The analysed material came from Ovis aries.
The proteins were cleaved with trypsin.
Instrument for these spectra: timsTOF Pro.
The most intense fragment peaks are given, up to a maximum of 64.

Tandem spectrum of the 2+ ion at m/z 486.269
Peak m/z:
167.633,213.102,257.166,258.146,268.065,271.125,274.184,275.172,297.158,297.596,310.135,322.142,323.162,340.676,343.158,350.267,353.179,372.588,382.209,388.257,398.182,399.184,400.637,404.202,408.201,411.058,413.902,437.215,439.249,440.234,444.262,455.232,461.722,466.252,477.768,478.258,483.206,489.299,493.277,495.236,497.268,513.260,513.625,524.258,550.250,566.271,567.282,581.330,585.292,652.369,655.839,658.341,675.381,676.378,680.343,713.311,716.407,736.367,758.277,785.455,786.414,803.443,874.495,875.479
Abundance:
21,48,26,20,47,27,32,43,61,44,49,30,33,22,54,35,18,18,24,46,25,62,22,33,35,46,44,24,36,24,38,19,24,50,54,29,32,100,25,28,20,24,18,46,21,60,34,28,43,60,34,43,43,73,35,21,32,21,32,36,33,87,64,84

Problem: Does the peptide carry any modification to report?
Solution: None to report.

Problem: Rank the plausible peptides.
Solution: PAQWTIQK (0.99)

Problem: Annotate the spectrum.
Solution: 275.172 (y2) | 388.257 (y3) | 489.299 (y4) | 675.381 (y5) | 803.443 (y6) | 874.495 (y7) | 297.158 (b3) | 258.146 (y2-17) | 786.414 (y6-17) | 566.271 (b5-18) | 680.343 (b6-17)

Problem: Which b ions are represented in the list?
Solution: b3.

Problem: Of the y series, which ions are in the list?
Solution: y2, y3, y4, y5, y6 and y7.

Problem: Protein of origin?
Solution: Amine oxidase (JEQ12_002713, A0A835ZWH6), residues 75 to 82; the same sequence is also encoded elsewhere (other genes: 7).

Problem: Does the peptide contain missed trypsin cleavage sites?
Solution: There are none.